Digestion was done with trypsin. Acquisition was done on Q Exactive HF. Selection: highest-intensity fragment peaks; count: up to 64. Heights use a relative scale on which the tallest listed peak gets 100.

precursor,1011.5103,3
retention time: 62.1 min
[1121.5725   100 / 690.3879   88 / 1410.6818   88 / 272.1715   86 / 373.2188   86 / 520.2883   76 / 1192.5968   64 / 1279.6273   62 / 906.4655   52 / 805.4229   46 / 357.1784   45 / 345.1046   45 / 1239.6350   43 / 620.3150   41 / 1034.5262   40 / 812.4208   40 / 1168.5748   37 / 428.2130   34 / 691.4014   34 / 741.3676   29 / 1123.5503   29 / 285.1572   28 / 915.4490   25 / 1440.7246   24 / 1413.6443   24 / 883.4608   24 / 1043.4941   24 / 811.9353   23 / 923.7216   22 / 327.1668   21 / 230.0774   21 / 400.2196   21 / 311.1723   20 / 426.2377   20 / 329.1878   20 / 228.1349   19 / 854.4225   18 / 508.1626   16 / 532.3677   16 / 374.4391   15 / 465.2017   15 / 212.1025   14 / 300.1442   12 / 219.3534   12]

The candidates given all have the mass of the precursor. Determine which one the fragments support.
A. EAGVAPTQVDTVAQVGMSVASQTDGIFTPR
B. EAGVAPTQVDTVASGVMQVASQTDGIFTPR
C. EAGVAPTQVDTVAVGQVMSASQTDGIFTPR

It is C, EAGVAPTQVDTVAVGQVMSASQTDGIFTPR. A count of matched b and y ions gives 13 for A, 13 for B and 15 for C.

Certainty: high, 98%
Fragment annotation: 228.1349 [internal-QV] | 272.1715 [y2] | 285.1572 [internal-VGQ] | 327.1668 [internal-PTQ] | 357.1784 [b4] | 373.2188 [y3] | 400.2196 [a5] | 426.2377 [internal-PTQV] | 428.2130 [b5] | 520.2883 [y4] | 690.3879 [y6] | 805.4229 [y7] | 906.4655 [y8] | 1034.5262 [y9] | 1121.5725 [y10] | 1168.5748 [b12] | 1192.5968 [y11] | 1239.6350 [b13] | 1279.6273 [y12] | 1410.6818 [y13]